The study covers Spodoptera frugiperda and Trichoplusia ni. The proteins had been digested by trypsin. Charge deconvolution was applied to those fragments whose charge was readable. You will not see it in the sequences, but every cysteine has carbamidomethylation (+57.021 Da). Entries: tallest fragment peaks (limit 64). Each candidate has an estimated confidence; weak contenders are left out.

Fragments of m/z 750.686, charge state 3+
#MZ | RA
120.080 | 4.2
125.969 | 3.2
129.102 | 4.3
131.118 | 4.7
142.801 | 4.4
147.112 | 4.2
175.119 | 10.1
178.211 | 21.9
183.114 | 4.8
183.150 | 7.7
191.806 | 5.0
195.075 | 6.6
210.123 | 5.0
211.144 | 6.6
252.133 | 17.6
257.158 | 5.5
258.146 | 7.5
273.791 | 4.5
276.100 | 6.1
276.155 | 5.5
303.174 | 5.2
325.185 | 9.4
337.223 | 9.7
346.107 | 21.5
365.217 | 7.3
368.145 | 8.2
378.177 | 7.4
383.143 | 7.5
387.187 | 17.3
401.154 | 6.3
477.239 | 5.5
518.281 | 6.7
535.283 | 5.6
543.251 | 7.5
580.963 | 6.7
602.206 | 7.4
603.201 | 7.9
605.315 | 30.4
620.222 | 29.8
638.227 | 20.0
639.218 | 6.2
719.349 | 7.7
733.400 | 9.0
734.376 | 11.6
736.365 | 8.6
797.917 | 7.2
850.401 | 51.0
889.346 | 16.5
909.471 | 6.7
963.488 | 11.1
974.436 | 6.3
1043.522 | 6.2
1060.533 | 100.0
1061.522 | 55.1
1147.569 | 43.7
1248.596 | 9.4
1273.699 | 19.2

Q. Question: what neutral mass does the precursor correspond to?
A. The calculation (m/z − 1.00728) × 3 returns 2249.036 Da.

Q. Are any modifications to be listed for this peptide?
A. Yes, record oxidation on M2.

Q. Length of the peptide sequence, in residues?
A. It contains 21 residues.

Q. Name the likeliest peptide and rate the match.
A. QM[Oxidation]SMGSPPGLTSPLNMSIEEK [95%]

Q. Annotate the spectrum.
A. 129.102 = y1-H2O; 147.112 = y1; 183.150 = int PL-CO; 211.144 = int PL; 252.133 = int PPG; 258.146 = y2-H2O; 276.100 = b2; 276.155 = y2; 325.185 = int PLN; 346.107 = b3-NH3; 365.217 = int PPGL; 387.187 = y3-H2O; 518.281 = y4; 605.315 = y5; 620.222 = b6-H2O; 638.227 = b6; 736.365 = y6; 797.917 = y15-H2O++; 850.401 = y7; 889.346 = b9; 963.488 = y8; 1043.522 = y9-NH3; 1060.533 = y9; 1147.569 = y10; 1248.596 = y11

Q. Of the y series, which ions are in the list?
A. y1, y2, y4, y5, y6, y7, y8, y9, y10 and y11.

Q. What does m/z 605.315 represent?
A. The peak at m/z 605.315 is assigned to y5, which represents the last 5 residues (SIEEK), charge 1+.

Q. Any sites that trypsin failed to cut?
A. Missed sites: 0.

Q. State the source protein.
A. Polyadenylate-binding protein 2 (LOC118265747, A0A9R0CZF2, Spodoptera frugiperda), residues 71 to 91 (not unique: other genes encoding it, 2).